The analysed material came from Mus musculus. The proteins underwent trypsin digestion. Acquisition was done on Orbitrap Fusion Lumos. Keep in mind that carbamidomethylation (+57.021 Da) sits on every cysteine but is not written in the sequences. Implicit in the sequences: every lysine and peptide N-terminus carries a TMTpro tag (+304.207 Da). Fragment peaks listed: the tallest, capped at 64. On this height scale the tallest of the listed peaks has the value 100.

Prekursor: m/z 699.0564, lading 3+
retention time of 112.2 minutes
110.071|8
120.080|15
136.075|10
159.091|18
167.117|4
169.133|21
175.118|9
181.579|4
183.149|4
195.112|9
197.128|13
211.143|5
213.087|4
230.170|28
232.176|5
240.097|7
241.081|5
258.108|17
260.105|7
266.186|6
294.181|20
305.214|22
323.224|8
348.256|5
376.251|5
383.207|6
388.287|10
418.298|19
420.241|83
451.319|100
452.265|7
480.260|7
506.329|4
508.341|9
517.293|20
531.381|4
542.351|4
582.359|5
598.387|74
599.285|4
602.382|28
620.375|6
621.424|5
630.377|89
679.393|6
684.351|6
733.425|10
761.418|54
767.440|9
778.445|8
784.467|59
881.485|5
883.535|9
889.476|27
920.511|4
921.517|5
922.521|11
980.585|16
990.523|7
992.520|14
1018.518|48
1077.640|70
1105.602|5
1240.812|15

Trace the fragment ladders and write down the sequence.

The precursor at m/z 699.0564 with charge 3+ has a neutral mass of 2094.147 Da.

y ions: C-terminus first, starting mass water plus a proton (19.018):
y1 451.319: +432.301 = K(+304.21)
y2 598.387: +147.068 = F
y3 784.467: +186.080 = W
y4 883.535: +99.068 = V
y5 980.585: +97.050 = P
y6 1077.640: +97.055 = P
How far from the last y ion to MH+? 1017.51 = residues not identified by this step

With a proton (1.007) as the starting point, the b ladder from the N-terminus reads:
b1 420.241: +419.234 = D with the terminal +304.21
b2 517.293: +97.052 = P
b3 630.377: +113.084 = L/I
b4 761.418: +131.041 = M
b5 889.476: +128.058 = Q
b6 1018.518: +129.042 = E

Peptide matched to the spectrum: DPLMQEPPVWFK, computed mass 2094.147 Da. The ladders do not distinguish L from I.

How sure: 99%
Labelled peaks: 451.319 y1, 598.387 y2, 784.467 y3, 883.535 y4, 980.585 y5, 1077.640 y6, 420.241 b1, 517.293 b2, 630.377 b3, 761.418 b4, 889.476 b5, 1018.518 b6, 767.440 y3-NH3, 602.382 a3, 733.425 a4, 990.523 a6, 167.117 internal PP-CO, 169.133 internal PV-CO, 183.149 internal PL-CO, 195.112 internal PP, 197.128 internal PV, 211.143 internal PL, 240.097 internal QE-H2O, 258.108 internal QE, 260.105 internal MQ, 294.181 internal PPV, 383.207 internal PVW, 480.260 internal PPVW, 599.285 internal PLMQE, 120.080 F immonium, 159.091 W immonium, 305.214 tag ion